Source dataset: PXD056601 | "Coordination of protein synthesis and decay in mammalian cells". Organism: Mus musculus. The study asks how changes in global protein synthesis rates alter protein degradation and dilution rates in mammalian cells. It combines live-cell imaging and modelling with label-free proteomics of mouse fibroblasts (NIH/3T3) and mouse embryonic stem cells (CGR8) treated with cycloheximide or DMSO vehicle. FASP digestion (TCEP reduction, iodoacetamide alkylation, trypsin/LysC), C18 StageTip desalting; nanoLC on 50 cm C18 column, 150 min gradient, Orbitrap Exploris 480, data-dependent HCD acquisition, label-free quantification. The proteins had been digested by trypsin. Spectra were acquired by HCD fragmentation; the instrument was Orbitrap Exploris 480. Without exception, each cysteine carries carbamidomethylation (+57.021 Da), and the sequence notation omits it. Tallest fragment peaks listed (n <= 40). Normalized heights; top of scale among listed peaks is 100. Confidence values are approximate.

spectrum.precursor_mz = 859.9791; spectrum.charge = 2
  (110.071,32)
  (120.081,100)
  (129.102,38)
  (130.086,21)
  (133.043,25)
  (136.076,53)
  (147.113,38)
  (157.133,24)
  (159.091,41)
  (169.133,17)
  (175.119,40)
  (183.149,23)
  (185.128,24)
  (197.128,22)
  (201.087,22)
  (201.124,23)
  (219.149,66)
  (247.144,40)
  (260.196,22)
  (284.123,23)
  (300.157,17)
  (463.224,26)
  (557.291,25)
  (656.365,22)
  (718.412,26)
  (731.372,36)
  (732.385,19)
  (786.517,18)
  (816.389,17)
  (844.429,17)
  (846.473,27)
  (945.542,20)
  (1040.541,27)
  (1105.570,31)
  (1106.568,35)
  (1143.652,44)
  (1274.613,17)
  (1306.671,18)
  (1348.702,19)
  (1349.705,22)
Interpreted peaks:
147.11	y1 +K
260.20	y2 +L
786.52	y7
1143.65	y10 +DEL
247.14	b2 +FV
463.22	b4 +TD
129.10	y1-H2O
130.09	y1-NH3
219.15	a2
300.16	int(ELG)
120.08	imm F
Call: FVTDIDELGKDLLLK (confidence 90%)
PTMs: none
Theoretical neutral mass: 1717.9502 Da
Share of listed intensity explained: 36%
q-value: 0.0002
Organism: Mus musculus